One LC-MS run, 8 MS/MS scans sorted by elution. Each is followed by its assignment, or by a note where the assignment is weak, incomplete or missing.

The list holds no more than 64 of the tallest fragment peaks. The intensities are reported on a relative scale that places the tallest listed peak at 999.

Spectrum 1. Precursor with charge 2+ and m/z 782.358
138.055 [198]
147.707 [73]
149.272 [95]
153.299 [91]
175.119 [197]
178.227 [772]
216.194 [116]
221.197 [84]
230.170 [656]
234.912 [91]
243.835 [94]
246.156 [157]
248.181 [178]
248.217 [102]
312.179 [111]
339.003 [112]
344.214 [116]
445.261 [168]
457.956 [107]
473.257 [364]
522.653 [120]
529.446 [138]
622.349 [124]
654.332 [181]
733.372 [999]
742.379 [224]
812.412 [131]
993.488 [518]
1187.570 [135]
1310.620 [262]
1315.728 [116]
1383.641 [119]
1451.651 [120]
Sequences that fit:
- (+229.16)-NEPQNPGANS(+79.97)AR	0.90
Elemental formula: C57[13C]4H100N20[15N]O25P
Neutral mass: 1562.701 Da
Peaks accounted for:
175.119 → y1 +R
246.156 → y2 +A
344.214 → b1 +(+229.16)-N
473.257 → b2 +E
812.412 → b5 +PQN
654.332 → y7-H3PO4
993.488 → y10-H3PO4
445.261 → a2
733.372 → prec-H3PO4++
230.170 → tag ion

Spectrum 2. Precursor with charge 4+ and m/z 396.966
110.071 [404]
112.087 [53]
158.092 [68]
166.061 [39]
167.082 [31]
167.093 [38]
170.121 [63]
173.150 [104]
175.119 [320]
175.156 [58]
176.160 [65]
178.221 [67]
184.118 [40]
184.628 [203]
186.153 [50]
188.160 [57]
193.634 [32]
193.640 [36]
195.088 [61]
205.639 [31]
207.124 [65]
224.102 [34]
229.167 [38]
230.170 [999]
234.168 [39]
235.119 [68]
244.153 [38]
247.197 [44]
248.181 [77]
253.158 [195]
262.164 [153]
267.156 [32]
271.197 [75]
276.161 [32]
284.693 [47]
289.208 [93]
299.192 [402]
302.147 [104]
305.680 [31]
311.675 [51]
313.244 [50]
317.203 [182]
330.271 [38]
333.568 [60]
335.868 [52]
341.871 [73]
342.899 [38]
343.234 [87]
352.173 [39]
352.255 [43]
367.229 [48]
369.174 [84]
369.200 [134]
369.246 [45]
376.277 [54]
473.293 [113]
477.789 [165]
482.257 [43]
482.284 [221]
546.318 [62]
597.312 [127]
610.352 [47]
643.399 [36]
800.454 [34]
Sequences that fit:
- (+229.16)-S(+79.97)PHK(+229.16)DLGHR	0.99
Elemental formula: C60[13C]8H112N19[15N]2O20P
Neutral mass: 1583.835 Da
Peaks accounted for:
175.119 → y1 +R
369.200 → y3 +GH
482.284 → y4 +L
597.312 → y5 +D
477.789 → y6++ +K(+229.16)
546.318 → y7++ +H
158.092 → y1-NH3
352.173 → y3-NH3
267.156 → b3-H3PO4++
369.174 → a1
610.352 → int HK(+229.16)D
643.399 → int K(+229.16)DLG
110.071 → imm H
112.087 → imm R-NH3
230.170 → tag ion

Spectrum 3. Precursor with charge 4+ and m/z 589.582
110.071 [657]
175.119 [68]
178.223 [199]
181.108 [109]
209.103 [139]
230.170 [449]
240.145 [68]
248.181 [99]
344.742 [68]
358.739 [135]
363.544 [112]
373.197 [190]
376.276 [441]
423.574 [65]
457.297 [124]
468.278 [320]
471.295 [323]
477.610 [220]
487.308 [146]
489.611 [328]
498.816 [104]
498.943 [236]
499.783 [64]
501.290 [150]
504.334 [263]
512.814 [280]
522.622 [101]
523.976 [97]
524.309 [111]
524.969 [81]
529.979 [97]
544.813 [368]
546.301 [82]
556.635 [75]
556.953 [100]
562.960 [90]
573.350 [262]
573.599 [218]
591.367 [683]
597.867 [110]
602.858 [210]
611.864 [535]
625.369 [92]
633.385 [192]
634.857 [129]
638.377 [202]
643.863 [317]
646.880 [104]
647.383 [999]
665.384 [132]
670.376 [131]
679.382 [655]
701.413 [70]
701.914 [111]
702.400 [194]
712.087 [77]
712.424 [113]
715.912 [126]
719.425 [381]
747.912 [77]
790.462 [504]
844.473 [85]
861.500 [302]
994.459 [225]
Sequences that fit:
- (+229.16)-EK(+229.16)PQM(+15.99)PTAHAAQSQK(+229.16)	0.99
Elemental formula: C93[13C]12H174N25[15N]3O30S
Neutral mass: 2354.299 Da
Peaks accounted for:
376.276 → y1 +K(+229.16)
504.334 → y2 +Q
591.367 → y3 +S
719.425 → y4 +Q
790.462 → y5 +A
861.500 → y6 +A
499.783 → y7++ +H
358.739 → b2++ +(+229.16)-EK(+229.16)
471.295 → b4++ +PQ
544.813 → b5++ +M(+15.99)
643.863 → b7++ +PT
679.382 → b8++ +A
747.912 → b9++ +H
498.943 → b9+++
522.622 → b10+++ +A
546.301 → b11+++ +A
487.308 → y2-NH3
701.413 → y4-H2O
702.400 → y4-NH3
844.473 → y6-NH3
634.857 → b7-H2O++
670.376 → b8-H2O++
181.108 → int AH-CO
209.103 → int AH
110.071 → imm H
230.170 → tag ion

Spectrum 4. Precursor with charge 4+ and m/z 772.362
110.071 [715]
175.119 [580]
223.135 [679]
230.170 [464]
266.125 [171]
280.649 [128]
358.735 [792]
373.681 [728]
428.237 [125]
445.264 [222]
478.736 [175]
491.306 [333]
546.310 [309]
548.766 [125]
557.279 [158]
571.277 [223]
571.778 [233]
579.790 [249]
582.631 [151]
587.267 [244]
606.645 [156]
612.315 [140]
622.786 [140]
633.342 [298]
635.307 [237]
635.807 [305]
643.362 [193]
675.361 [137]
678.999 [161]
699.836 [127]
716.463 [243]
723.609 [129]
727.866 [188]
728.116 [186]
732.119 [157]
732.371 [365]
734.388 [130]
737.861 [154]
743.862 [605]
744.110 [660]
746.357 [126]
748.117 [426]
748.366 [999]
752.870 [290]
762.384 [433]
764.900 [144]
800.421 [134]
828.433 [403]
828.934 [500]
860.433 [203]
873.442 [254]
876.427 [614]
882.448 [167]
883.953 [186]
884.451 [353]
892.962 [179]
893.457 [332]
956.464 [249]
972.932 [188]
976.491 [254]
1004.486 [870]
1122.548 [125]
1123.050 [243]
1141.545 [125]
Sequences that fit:
- (+229.16)-STQSENQHQGAQDTSDLM(+15.99)S(+79.97)PSK(+229.16)R	0.50
- (+229.16)-STQSENQHQGAQDT(+79.97)SDLM(+15.99)SPSK(+229.16)R	0.20
- (+229.16)-STQSENQHQGAQDTS(+79.97)DLM(+15.99)SPSK(+229.16)R	0.15
The doubt is over which residue is modified.
Neutral mass: 3085.419 Da
Peaks accounted for for the leading candidate:
175.119 → y1 +R
716.463 → y4 +PSK(+229.16)
358.735 → y4++
546.310 → b3 +(+229.16)-STQ
633.342 → b4 +S
762.384 → b5 +E
876.427 → b6 +N
1004.486 → b7 +Q
1141.545 → b8 +H
571.277 → b8++
635.307 → b9++ +Q
732.371 → y11-H3PO4++
860.433 → y14-H3PO4++
734.388 → a5
976.491 → a7
110.071 → imm H
230.170 → tag ion
571.778 → b8++ 13C
635.807 → b9++ 13C

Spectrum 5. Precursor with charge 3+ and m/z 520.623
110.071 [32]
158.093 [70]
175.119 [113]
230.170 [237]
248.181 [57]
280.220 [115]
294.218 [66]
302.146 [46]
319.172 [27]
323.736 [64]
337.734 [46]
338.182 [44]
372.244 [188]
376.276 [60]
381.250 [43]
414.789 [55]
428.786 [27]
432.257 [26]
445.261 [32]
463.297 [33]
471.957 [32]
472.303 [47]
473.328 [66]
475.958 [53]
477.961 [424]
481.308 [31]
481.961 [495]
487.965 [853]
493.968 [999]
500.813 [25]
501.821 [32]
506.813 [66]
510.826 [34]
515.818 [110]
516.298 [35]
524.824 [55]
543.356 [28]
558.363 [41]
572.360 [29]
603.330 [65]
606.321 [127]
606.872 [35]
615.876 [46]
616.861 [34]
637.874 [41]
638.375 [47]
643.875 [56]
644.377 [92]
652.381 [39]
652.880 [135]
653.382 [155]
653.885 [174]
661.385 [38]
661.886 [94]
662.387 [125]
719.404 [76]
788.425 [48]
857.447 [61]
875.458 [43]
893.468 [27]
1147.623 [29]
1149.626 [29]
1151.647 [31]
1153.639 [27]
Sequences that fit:
- (+229.16)-K(+229.16)SS(+79.97)ISSISGR	0.98
Elemental formula: C57[13C]8H117N16[15N]2O23P
Neutral mass: 1558.847 Da
Peaks accounted for:
175.119 → y1 +R
319.172 → y3 +SG
432.257 → y4 +I
606.321 → y6 +SS
719.404 → y7 +I
294.218 → b1++ +(+229.16)-K(+229.16)
337.734 → b2++ +S
158.093 → y1-NH3
302.146 → y3-NH3
788.425 → y8-H3PO4
875.458 → y9-H3PO4
372.244 → b3-H3PO4++
428.786 → b4-H3PO4++
472.303 → b5-H3PO4++
515.818 → b6-H3PO4++
572.360 → b7-H3PO4++
615.876 → b8-H3PO4++
487.965 → prec-H3PO4+++
230.170 → tag ion

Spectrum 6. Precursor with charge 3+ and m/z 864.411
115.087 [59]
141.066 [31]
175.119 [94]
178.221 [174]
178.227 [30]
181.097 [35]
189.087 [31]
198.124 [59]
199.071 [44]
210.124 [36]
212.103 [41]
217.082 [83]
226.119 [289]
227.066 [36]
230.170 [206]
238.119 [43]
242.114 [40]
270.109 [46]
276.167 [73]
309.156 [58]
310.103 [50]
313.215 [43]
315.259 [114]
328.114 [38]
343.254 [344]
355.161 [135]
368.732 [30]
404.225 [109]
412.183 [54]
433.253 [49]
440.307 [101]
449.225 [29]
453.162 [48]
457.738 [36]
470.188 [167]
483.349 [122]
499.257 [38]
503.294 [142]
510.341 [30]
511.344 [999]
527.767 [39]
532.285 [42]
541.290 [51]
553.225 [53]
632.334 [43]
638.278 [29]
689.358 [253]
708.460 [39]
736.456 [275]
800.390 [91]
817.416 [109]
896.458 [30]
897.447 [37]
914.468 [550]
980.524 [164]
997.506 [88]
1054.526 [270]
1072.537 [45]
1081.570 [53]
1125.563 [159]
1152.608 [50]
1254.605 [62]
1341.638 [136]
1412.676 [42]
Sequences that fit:
- (+229.16)-LPAPQEDTASEAGT(+79.97)PQGEVQTR	0.99
Elemental formula: C102[13C]4H173N29[15N]O43P
Neutral mass: 2590.211 Da
Peaks accounted for:
175.119 → y1 +R
276.167 → y2 +T
404.225 → y3 +Q
503.294 → y4 +V
632.334 → y5 +E
689.358 → y6 +G
817.416 → y7 +Q
914.468 → y8 +P
457.738 → y8++
343.254 → b1 +(+229.16)-L
440.307 → b2 +P
511.344 → b3 +A
736.456 → b5 +PQ
980.524 → b7 +ED
1081.570 → b8 +T
1152.608 → b9 +A
800.390 → y7-NH3
896.458 → y8-H2O
897.447 → y8-NH3
449.225 → y8-NH3++
997.506 → y9-H3PO4
499.257 → y9-H3PO4++
1054.526 → y10-H3PO4
527.767 → y10-H3PO4++
1125.563 → y11-H3PO4
1254.605 → y12-H3PO4
1341.638 → y13-H3PO4
1412.676 → y14-H3PO4
315.259 → a1
483.349 → a3
708.460 → a5
189.087 → int DT-CO
198.124 → int PQ-CO
199.071 → int DT-H2O
217.082 → int DT
226.119 → int PQ
355.161 → int PQE
412.183 → int PQGE
470.188 → int PQED
638.278 → int PAPQED
230.170 → tag ion

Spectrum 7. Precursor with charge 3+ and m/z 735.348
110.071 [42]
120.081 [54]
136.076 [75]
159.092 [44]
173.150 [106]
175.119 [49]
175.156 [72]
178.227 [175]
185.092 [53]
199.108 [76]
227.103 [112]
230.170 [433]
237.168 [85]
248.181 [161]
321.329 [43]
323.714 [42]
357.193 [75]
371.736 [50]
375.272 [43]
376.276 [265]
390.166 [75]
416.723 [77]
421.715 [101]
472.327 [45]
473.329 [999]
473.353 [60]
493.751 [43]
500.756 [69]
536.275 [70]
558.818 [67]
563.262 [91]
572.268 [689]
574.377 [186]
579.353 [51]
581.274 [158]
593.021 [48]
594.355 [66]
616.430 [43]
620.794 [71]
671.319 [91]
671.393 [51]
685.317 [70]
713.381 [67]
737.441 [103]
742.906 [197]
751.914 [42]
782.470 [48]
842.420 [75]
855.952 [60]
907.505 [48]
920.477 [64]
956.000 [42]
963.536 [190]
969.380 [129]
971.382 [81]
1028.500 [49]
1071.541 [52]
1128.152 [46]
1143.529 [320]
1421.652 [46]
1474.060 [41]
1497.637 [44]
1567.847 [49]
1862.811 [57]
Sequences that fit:
- (+229.16)-S(+79.97)REEEWDPEYTPK(+229.16)	0.99
Elemental formula: C89[13C]8H145N20[15N]2O34P
Neutral mass: 2203.022 Da
Peaks accounted for:
376.276 → y1 +K(+229.16)
473.329 → y2 +P
237.168 → y2++
574.377 → y3 +T
737.441 → y4 +Y
963.536 → y6 +PE
713.381 → b4-H3PO4
357.193 → b4-H3PO4++
842.420 → b5-H3PO4
421.715 → b5-H3PO4++
1028.500 → b6-H3PO4
1143.529 → b7-H3PO4
572.268 → b7-H3PO4++
620.794 → b8-H3PO4++
685.317 → b9-H3PO4++
199.108 → int TP
227.103 → int PE
390.166 → int PEY
136.076 → imm Y
159.092 → imm W
230.170 → tag ion

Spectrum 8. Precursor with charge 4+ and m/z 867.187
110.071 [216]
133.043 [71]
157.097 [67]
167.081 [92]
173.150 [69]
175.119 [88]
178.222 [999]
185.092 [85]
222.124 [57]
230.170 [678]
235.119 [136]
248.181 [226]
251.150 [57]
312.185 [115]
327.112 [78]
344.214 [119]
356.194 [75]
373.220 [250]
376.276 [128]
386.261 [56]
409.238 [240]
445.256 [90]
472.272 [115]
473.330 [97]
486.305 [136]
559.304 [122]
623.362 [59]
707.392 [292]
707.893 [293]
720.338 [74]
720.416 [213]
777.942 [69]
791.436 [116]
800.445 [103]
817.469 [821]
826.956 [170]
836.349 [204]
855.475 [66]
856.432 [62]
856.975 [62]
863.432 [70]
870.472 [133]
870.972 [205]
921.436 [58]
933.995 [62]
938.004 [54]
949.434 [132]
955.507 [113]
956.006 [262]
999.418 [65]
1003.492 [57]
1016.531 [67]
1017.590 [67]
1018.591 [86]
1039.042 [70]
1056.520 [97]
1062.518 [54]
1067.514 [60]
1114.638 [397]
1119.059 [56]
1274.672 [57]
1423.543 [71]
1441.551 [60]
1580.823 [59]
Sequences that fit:
- (+229.16)-NQSPAEAEK(+229.16)PAASTS(+79.97)PSC(+57.02)PSLPPHLPTR	0.70
- (+229.16)-NQSPAEAEK(+229.16)PAASTSPS(+79.97)C(+57.02)PSLPPHLPTR	0.15
- (+229.16)-NQSPAEAEK(+229.16)PAAST(+79.97)SPSC(+57.02)PSLPPHLPTR	0.15
The doubt is over which residue is modified.
Neutral mass: 3464.719 Da
Peaks accounted for for the leading candidate:
175.119 → y1 +R
373.220 → y3 +PT
486.305 → y4 +L
623.362 → y5 +H
312.185 → y5++
720.416 → y6 +P
817.469 → y7 +P
409.238 → y7++
1017.590 → y9 +SL
1114.638 → y10 +P
1274.672 → y11 +C(+57.02)
344.214 → b1 +(+229.16)-N
472.272 → b2 +Q
559.304 → b3 +S
856.432 → b6 +PAE
1056.520 → b8 +AE
707.392 → b9++ +K(+229.16)
791.436 → b11++ +PA
826.956 → b12++ +A
870.472 → b13++ +S
356.194 → y3-NH3
800.445 → y7-NH3
955.507 → b15-H3PO4++
157.097 → int SP-CO
167.081 → int SP-H2O
185.092 → int SP
235.119 → int PH
251.150 → int HL
445.256 → int LPPH
855.475 → int PAEAEK(+229.16)
110.071 → imm H
133.043 → imm C(cam)
230.170 → tag ion
707.893 → b9++ 13C
870.972 → b13++ 13C
1018.591 → y9 13C

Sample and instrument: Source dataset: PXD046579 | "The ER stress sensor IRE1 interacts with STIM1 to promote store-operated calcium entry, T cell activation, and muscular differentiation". The sample was sourced from Mus musculus. Sample details: strain: mouse embryonic fibroblasts; material: cells; medium: 25 mM glucose medium; extract: Fe-NTA phosphopeptide enrichment; mixed genotypes: IRE1 knockout and IRE1 knockout with IRE1-HA re-expression. The proteins were cleaved with trypsin. Instrument used: Orbitrap Fusion Lumos. Fragmentation used: HCD.